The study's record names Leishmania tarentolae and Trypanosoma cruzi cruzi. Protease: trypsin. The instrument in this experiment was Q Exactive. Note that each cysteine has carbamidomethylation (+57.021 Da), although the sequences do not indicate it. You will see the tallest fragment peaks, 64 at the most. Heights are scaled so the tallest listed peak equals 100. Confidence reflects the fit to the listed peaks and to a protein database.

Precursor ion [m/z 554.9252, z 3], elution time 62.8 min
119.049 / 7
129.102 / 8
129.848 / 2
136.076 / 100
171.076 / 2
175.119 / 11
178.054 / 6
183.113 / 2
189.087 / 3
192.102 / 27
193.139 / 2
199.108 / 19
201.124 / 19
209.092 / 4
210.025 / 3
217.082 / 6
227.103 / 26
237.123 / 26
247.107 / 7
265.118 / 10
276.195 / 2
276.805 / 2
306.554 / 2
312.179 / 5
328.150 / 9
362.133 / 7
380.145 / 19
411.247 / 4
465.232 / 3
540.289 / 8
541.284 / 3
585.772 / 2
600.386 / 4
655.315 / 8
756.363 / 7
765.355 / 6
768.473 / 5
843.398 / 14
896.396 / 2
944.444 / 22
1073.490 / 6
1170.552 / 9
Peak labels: 136.076 Y immonium, 171.076 int. TS-H2O, 175.119 y1+, 189.087 int. TS, 199.108 int. PE-CO, 209.092 int. PE-H2O, 217.082 int. TD, 227.103 int. PE, 237.123 a2+, 247.107 b2-H2O+, 265.118 b2+, 312.179 y2+, 328.150 int. PET, 362.133 b3-H2O+, 380.145 b3+, 411.247 y3+, 540.289 y4+, 585.772 y10++, 655.315 y5+, 756.363 y6+, 843.398 y7+, 944.444 y8+, 1073.490 y9+, 1170.552 y10+
Hits:
1. YTDIPETSTDEVHR, probability 99%
Mods: none
Share of listed intensity explained: 76%
Bonds covered: 12 of 13
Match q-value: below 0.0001
Source protein: Large ribosomal subunit protein mL43 (LtaPh_3120200, A0A640KQ43)
Precursor neutral mass: 1661.754 Da